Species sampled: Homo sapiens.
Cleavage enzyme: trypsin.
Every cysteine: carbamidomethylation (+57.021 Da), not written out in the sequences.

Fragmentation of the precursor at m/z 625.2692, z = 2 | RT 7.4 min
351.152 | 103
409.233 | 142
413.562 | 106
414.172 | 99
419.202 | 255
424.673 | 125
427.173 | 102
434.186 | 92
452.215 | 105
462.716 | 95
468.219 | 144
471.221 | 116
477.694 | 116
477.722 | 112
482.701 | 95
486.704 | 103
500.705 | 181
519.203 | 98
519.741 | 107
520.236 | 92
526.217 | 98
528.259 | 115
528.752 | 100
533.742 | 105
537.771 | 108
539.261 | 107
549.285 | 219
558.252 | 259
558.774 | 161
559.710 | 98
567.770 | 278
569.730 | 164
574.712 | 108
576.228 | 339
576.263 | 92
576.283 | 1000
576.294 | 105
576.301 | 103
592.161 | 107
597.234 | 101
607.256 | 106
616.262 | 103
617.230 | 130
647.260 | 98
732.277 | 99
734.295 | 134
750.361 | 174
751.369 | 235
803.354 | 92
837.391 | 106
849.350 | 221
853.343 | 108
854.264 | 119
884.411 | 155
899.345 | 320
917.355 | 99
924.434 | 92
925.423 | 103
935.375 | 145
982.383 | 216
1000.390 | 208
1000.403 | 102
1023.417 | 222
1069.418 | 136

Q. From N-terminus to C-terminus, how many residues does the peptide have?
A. 11 residues in total.

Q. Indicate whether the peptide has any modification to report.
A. Yes, specifically phosphorylation on S8.

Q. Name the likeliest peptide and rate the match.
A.
- LNSSNSAS[Phospho]PHR [almost certain, 99%]

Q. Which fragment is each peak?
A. 409.233 = y3, 576.228 = y4, 647.260 = y5, 734.295 = y6, 424.673 = y7^2, 935.375 = y8, 549.285 = y5-H3PO4, 750.361 = y7-H3PO4, 837.391 = y8-H3PO4, 917.355 = y8-H2O, 419.202 = y8-H3PO4^2, 924.434 = y9-H3PO4, 462.716 = y9-H3PO4^2, 519.741 = y10-H3PO4^2, 576.283 = precursor-H3PO4^2, 616.262 = precursor-H2O^2

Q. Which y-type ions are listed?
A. y3, y4, y5, y6, y7 and y8.

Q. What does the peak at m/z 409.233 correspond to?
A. The peak at m/z 409.233 is the ion y3, which here means the last 3 residues (PHR), charge 1+.

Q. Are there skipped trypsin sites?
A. Zero.